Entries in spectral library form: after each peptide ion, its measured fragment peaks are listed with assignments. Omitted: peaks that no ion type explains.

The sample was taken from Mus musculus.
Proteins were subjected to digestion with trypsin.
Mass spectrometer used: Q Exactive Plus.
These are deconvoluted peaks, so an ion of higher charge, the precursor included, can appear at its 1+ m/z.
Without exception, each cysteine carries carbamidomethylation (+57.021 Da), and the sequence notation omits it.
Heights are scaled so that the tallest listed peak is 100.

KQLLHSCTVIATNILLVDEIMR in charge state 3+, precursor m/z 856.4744
185.129	3	int IA
199.181	6	int LL-28
200.139	4	int NI-28
201.123	2	int TV
216.098	9	int TN
227.175	4	int LL
228.134	3	int NI
245.078	3	int DE
269.125	3	int ATN-18
287.134	4	int ATN
289.132	4	y(2)-17
306.160	4	y(2)
329.181	5	int TNI
400.219	5	int IATN
419.242	7	y(3)
457.229	3	int LVDE
483.329	3	b(4)
530.276	2	y(4)-18
548.285	25	y(4)
620.392	10	b(5)
663.314	29	y(5)
707.420	5	b(6)
762.381	53	y(6)
875.465	80	y(7)
950.490	15	b(8)-18
968.497	23	b(8)
988.549	100	y(8)
1039.571	21	a(9)
1049.557	32	b(9)-18
1067.567	68	b(9)
1101.633	22	y(9)
1152.656	5	a(10)
1180.653	26	b(10)
1215.673	23	y(10)
1251.690	33	b(11)
1316.721	22	y(11)
1334.719	25	b(12)-18
1352.736	11	b(12)
1370.739	4	y(12)-17
1387.770	11	y(12)
1448.761	20	b(13)-18
1466.776	29	b(13)
1500.842	9	y(13)
1579.854	20	b(14)
How sure: 99%

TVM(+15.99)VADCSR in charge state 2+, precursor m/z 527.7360
74.061	13	a(1)
88.040	3	Imm-D
112.087	4	Imm-R-17
173.129	100	a(2)
175.119	14	y(1)
201.124	21	b(2)
262.150	5	y(2)
330.148	3	b(3)-18
348.158	13	b(3)
422.182	20	y(3)
537.210	10	y(4)
608.245	46	y(5)
615.284	3	b(6)-18
707.315	37	y(6)
790.350	51	y(7)-64
854.345	16	y(7)
How sure: 99%